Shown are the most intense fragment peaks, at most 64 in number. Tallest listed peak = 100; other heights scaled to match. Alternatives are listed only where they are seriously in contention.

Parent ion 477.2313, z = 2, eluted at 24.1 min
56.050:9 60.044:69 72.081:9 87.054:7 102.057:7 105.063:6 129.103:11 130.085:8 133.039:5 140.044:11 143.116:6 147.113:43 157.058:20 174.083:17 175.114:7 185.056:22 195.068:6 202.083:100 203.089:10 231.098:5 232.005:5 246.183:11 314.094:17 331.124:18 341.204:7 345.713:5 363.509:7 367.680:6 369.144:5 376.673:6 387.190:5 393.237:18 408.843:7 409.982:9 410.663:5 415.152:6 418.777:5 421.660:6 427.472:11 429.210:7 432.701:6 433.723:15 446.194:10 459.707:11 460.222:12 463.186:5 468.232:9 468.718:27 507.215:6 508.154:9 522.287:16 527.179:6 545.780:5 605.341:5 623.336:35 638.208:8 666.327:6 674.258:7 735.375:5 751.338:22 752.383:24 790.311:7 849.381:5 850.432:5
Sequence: SNETEFVK (confidence 0.99)
Mods: none | Formula: C41H64N10O16 | Precursor mass error: -2.2 ppm | Matched intensity: 57% | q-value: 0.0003 | Order not shown by the fragments: E5-F6
Ions assigned:
| m/z | ion |
|---|---|
| 60.044 | a1+ |
| 72.081 | Imm-V |
| 87.054 | Imm-N |
| 129.103 | y1-H2O+ |
| 130.085 | y1-NH3+ |
| 147.113 | y1+ |
| 185.056 | b2-NH3+ |
| 202.083 | b2+ |
| 231.098 | internal-ET |
| 246.183 | y2+ |
| 314.094 | b3-NH3+ |
| 331.124 | b3+ |
| 415.152 | b4-NH3+ |
| 433.723 | y7++ |
| 468.232 | p-H2O++ |
| 468.718 | p-NH3++ |
| 522.287 | y4+ |
| 605.341 | y5-H2O+ |
| 623.336 | y5+ |
| 752.383 | y6+ |
| 790.311 | b7-NH3+ |

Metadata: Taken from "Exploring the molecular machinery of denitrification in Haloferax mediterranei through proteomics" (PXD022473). Biological source: Haloferax mediterranei ATCC 33500. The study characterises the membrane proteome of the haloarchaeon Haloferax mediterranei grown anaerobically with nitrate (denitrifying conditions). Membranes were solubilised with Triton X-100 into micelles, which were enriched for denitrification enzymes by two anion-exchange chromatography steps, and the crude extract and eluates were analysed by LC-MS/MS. Recorded for this sample: strain: R-4 (ATCC 33500); material: membrane fraction (detergent micelles); genotype: wild type; treatment: anaerobic with 50 mM nitrate (denitrifying); time: 6 days anaerobic incubation; medium: 20% salt water with 0.5% yeast extract; extract: Triton X-100 solubilised membrane proteins; method: reversed-phase peptide LC, positive ESI QTOF, Auto MS/MS. Protein digestion was performed with trypsin. Fragmented by CID.